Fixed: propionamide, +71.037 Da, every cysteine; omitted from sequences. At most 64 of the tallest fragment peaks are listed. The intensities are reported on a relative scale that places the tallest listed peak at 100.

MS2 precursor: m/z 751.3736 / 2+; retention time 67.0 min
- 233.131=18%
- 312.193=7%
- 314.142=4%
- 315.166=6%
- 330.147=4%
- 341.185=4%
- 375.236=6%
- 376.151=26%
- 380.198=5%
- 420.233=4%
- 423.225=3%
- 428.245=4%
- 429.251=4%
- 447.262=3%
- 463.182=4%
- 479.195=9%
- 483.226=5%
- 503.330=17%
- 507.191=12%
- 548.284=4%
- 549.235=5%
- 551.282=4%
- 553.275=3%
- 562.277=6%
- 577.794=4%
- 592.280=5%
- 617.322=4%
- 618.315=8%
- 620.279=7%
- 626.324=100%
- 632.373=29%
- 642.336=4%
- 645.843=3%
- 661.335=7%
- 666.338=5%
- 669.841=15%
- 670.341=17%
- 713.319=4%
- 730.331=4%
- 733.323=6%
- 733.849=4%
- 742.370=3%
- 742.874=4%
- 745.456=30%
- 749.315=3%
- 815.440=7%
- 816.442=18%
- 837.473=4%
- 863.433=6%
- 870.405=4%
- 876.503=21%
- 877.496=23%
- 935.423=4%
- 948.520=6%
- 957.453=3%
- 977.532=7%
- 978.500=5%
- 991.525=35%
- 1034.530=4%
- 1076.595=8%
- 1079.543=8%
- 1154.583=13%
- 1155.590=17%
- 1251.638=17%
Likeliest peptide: YSPYDMLESIRK
ID confidence: 99%
Modified residues: none
Theoretical neutral mass: 1500.7283 Da
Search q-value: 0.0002
Ions assigned: 503.330 -> y4, 632.373 -> y5, 745.456 -> y6, 876.503 -> y7, 991.525 -> y8, 1154.583 -> y9, 577.794 -> y9 2+, 1251.638 -> y10, 626.324 -> y10 2+, 669.841 -> y11 2+, 617.322 -> y10-H2O 2+, 330.147 -> b3-H2O, 742.370 -> parent-H2O 2+, 376.151 -> int. PYD, 463.182 -> int. SPYD, 507.191 -> int. PYDM, 620.279 -> int. PYDML, 749.315 -> int. PYDMLE, 670.341 -> y11 2+ isotope, 742.874 -> parent-H2O 2+ isotope, 1155.590 -> y9 isotope

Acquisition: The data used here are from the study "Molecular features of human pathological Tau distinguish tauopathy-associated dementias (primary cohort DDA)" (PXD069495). Biological source: Homo sapiens. Sample details: material: cerebral cortex; clinical group: Alzheimer disease; extract: sarkosyl-insoluble fraction. The peptides result from digestion with trypsin. Spectra were acquired on timsTOF Pro.